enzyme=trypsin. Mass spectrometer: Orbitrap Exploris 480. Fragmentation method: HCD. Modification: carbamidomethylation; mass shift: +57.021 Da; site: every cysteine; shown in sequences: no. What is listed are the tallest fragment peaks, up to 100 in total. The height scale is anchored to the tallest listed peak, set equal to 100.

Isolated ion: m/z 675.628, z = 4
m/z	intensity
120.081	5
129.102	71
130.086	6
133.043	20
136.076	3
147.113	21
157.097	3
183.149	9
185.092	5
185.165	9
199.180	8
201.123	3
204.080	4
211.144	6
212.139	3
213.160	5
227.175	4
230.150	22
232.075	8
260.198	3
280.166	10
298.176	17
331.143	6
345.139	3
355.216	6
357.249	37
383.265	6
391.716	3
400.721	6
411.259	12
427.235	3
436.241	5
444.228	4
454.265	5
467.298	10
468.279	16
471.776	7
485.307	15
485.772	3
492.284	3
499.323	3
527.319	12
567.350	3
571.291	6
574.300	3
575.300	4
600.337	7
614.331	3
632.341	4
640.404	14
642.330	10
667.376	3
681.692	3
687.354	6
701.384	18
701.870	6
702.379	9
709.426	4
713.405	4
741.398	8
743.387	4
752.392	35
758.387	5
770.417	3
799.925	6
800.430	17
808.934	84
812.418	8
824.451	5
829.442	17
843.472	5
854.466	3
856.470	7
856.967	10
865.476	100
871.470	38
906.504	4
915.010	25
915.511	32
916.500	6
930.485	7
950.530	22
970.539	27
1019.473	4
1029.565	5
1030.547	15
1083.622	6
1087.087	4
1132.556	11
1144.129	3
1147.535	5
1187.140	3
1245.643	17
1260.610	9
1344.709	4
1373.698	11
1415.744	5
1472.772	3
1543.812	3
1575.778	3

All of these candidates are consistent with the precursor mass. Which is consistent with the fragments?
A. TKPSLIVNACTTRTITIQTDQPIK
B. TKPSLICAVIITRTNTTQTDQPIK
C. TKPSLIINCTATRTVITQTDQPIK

The answer is B. Totals of matched b and y ions: 15 for A, 27 for B and 15 for C.

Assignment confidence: 99%
Interpreted peaks:
mz,ion
129.10,y1-H2O
130.09,y1-NH3
133.04,immonium C(cam)
147.11,y1
157.10,int(PS-CO)
183.15,int(PI-CO)
185.09,int(PS)
185.17,int(VI-CO)
199.18,int(LI-CO)
201.12,int(SL)
204.08,int(CA-CO)
211.14,int(PI)
212.14,b2-H2O
213.16,int(VI)
227.18,int(LI)
230.15,b2
232.08,int(CA)
260.20,y2
280.17,int(PSL-H2O)
298.18,int(PSL)
331.14,int(CAV)
345.14,int(QTD)
357.25,y3
391.72,b7-H2O 2+
400.72,b7 2+
411.26,int(PSLI)
427.24,b8-H2O 2+
436.24,b8 2+
444.23,int(ICAV)
467.30,y4-H2O
468.28,y4-NH3
485.31,y4
485.77,b9 2+
499.32,a5
527.32,b5
571.29,int(PSLIC)
600.34,y5
640.40,b6
642.33,int(PSLICA)
701.38,y6
701.87,y12 2+
702.38,y12 2+ 13C
743.39,y13-H2O 2+
752.39,y13 2+
799.93,y14-H2O 2+
800.43,b7
808.93,y14 2+
812.42,y7-NH3
829.44,y7
843.47,a8
856.47,y15-H2O 2+
856.97,y15-NH3 2+
865.48,y15 2+
871.47,b8
906.50,y16-NH3 2+
915.01,y16 2+
915.51,y16 2+ 13C
930.49,y8
950.53,y17 2+
970.54,b9
1030.55,y18 2+
1083.62,b10
1087.09,y19 2+
1187.14,y21 2+